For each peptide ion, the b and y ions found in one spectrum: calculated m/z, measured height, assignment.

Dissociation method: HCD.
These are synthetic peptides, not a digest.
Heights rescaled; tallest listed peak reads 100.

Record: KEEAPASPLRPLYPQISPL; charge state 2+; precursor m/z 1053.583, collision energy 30
132.102 2 y1+
229.155 100 y2+
258.145 13 b2+
316.187 33 y3+
387.187 9 b3+
458.225 37 b4+
555.277 3 b5+
626.314 7 b6+
654.382 24 y6+
713.346 9 b7+
726.896 2 b13++
775.422 2 b14++
817.445 5 y7+
839.452 3 b15++
895.994 2 b16++
923.483 15 b9+
939.510 3 b17++
989.536 7 y18++
1079.584 5 b10+
1393.820 3 y12+
1452.785 3 b13+

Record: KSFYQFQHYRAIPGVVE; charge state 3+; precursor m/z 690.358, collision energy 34
148.060 100 y1+
216.134 4 b2+
247.129 79 y2+
363.203 4 b3+
403.219 1 y4+
500.271 10 y5+
502.282 1 y9++
526.266 5 b4+
613.356 1 y6+
654.325 4 b5+
693.341 13 b10++
708.375 2 y12++
728.860 30 b11++
772.404 11 y13++
785.402 63 b12++
801.393 3 b6+
833.928 6 b13++
853.936 11 y14++
862.439 81 b14++
911.973 37 b15++
929.452 2 b7+
961.507 4 b16++
1003.557 1 y9+
1066.510 2 b8+
1140.616 1 y10+
1229.574 1 b9+
1268.675 1 y11+

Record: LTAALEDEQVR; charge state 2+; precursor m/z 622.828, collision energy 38
175.119 34 y1+
215.139 32 b2+
274.187 10 y2+
286.176 11 b3+
357.213 13 b4+
402.246 21 y3+
444.725 1 y7++
531.289 73 y4+
646.315 63 y5+
775.358 100 y6+
888.442 85 y7+
959.479 71 y8+
1030.516 88 y9+
1131.564 19 y10+

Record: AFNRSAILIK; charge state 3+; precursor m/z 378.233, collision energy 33
147.113 100 y1+
219.113 10 b2+
245.132 3 b4++
260.197 40 y2+
373.281 13 y3+
400.771 4 y7++
457.793 23 y8++
486.365 5 y4+
489.257 3 b4+
531.327 18 y9++
576.289 20 b5+
647.326 16 b6+
760.410 7 b7+

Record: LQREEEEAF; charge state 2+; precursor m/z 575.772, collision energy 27
166.086 85 y1+
237.123 43 y2+
242.150 7 b2+
328.672 2 b5++
393.193 11 b6++
398.251 5 b3+
457.714 43 b7++
493.233 22 b8++
527.294 4 b4+
656.336 15 b5+
785.379 34 b6+
909.395 9 y7+
914.421 96 b7+
985.458 100 b8+
1037.453 3 y8+

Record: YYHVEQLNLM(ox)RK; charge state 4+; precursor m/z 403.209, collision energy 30
147.113 18 y1+
232.600 3 b3++
282.170 26 y4++
303.214 16 y2+
339.192 27 y5++
346.656 3 b5++
395.734 36 y6++
428.568 100 y10+++
450.249 55 y3+
459.763 20 y7++
464.193 55 b3+
482.922 59 y11+++
524.284 56 y8++
563.333 53 y4+
573.819 81 y9++
642.348 32 y10++
677.376 71 y5+
692.304 15 b5+
790.460 15 y6+
820.362 14 b6+
918.519 5 y7+
1047.562 5 y8+

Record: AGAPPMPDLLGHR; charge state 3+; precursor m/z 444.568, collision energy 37
129.066 51 b2+
175.119 69 y1+
200.103 9 b3+
369.199 62 y3+
404.227 23 y7++
482.283 31 y4+
566.800 11 y10++
595.367 45 y5+
710.394 20 y6+
807.447 100 y7+
938.488 8 y8+
1035.540 29 y9+